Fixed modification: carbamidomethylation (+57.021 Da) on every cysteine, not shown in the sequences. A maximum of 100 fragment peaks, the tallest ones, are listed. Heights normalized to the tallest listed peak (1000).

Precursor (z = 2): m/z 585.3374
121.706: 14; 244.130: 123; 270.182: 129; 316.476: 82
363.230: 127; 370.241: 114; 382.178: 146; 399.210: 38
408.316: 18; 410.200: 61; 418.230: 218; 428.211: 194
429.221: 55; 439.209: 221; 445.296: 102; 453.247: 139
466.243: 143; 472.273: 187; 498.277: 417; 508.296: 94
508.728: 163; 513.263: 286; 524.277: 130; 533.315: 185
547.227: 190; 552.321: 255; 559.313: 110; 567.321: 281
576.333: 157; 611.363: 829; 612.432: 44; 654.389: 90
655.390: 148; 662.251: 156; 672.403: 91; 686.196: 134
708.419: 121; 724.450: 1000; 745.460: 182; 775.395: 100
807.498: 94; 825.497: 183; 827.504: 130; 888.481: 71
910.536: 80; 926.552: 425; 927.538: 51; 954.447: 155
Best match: DKTTIIVSHR (0.99)
Molecular formula: C50H88N16O16
Theoretical neutral mass: 1168.6564 Da
Intensity explained: 46%
Cleavages seen: 6 of 9
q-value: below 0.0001
Interpreted peaks:
244.130,b2+
382.178,y3-NH3+
399.210,y3+
428.211,b4-H2O+
498.277,y4+
559.313,b5+
576.333,precursor-H2O++
611.363,y5+
654.389,b6-H2O+
672.403,b6+
724.450,y6+
807.498,y7-H2O+
825.497,y7+
926.552,y8+

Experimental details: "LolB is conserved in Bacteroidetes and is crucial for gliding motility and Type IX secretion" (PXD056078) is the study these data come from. The sample was obtained from Flavobacterium johnsoniae. The proteins underwent trypsin digestion. Instrument used: timsTOF Pro.